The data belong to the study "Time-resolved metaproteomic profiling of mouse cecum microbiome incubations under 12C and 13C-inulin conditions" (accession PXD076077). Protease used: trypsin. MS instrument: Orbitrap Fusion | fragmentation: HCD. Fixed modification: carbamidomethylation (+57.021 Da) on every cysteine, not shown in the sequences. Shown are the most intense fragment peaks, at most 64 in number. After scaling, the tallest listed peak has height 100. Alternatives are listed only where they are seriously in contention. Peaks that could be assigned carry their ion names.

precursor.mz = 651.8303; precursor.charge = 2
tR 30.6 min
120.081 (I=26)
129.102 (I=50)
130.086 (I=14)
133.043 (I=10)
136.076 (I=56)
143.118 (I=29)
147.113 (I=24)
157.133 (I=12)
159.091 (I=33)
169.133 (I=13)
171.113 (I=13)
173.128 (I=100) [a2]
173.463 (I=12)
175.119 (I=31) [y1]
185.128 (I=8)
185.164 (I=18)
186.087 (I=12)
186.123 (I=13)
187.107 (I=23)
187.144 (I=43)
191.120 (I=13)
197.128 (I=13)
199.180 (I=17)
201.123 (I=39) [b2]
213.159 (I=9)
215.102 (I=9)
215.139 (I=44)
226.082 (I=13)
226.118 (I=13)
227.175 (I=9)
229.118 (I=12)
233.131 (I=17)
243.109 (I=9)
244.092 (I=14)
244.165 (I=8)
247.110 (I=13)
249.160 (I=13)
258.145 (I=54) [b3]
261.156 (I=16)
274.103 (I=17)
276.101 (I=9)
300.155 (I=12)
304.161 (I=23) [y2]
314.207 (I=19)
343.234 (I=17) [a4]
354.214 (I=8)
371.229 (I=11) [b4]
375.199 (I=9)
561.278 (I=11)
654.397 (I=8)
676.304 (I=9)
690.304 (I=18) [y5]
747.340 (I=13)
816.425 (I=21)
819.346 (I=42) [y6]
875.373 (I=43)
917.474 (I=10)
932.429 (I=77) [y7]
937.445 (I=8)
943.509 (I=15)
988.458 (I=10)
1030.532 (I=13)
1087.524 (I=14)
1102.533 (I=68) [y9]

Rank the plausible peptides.
SIGIIEQEEER
Probability: 99%
Close rivals: none in contention

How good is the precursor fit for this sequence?
Theoretical m/z 651.8304; mass error -0.2 ppm.